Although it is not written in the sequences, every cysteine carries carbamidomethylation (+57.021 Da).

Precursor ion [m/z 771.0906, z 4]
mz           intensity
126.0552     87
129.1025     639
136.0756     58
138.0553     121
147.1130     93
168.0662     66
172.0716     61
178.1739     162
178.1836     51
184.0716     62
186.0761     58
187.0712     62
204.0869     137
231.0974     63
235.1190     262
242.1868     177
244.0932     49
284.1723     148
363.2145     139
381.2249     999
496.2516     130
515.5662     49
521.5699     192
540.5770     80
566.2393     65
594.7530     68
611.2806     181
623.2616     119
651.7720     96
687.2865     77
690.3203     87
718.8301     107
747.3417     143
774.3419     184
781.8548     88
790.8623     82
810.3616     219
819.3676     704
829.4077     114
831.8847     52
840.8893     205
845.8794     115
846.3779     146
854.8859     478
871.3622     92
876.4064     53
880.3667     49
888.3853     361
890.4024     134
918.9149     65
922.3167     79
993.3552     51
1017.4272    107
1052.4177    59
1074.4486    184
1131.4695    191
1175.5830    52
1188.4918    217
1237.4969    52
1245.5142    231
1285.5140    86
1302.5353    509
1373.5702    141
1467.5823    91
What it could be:
- LKTENAGDQHGGGGGGGSGAAGGGGGENYDDPHK: 0.99
Mods: none; Calculated mass: 3080.3205 Da; Explained intensity: 83%; Cleavages seen: 22 of 33; Species: Mus musculus; Measured neutral mass: 3080.333 Da; Stretches of unproven order: L1-K2, T3-D8, Q9-G14
Peak labels:
129.10 y1-H2O
136.08 Y immonium
147.11 y1
172.07 GGG internal
187.07 GE internal
231.10 TE internal
235.12 PH internal
242.19 b2
244.09 EN internal
284.17 y2
363.21 y3-H2O
381.22 y3
496.25 y4
566.24 y10²⁺
594.75 y11²⁺
611.28 y5
623.26 y12²⁺
651.77 y13²⁺
687.29 y14²⁺
690.32 b15²⁺
718.83 b16²⁺
747.34 b17²⁺
774.34 y6
781.85 b18-H2O²⁺
790.86 b18²⁺
810.36 b19-H2O²⁺
819.37 b19²⁺
829.41 b8
845.88 b20-H2O²⁺
846.38 b20-NH3²⁺
854.89 b20²⁺
871.36 y7-NH3
880.37 y20²⁺
888.39 y7
890.40 b21²⁺
918.91 b22²⁺
1017.43 y8
1074.45 y9
1131.47 y10
1188.49 y11
1245.51 y12
1285.51 y13-NH3
1302.54 y13
1373.57 y14

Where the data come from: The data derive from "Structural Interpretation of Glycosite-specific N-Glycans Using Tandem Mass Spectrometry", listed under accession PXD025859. Proteins reduced (DTT), alkylated (iodoacetamide), trypsin digested twice, desalted on C18/HLB; intact glycopeptides enriched by Oasis MAX and/or ZIC-HILIC in different orders; some treated with exoglycosidases; LC-MS/MS on Orbitrap Fusion Lumos with stepped collision energy. The sample: organism: Mus musculus; material: brain; treatment: hexosaminidase. Protease: trypsin. The mass spectrometer used was Orbitrap Fusion Lumos, with HCD as the fragmentation method.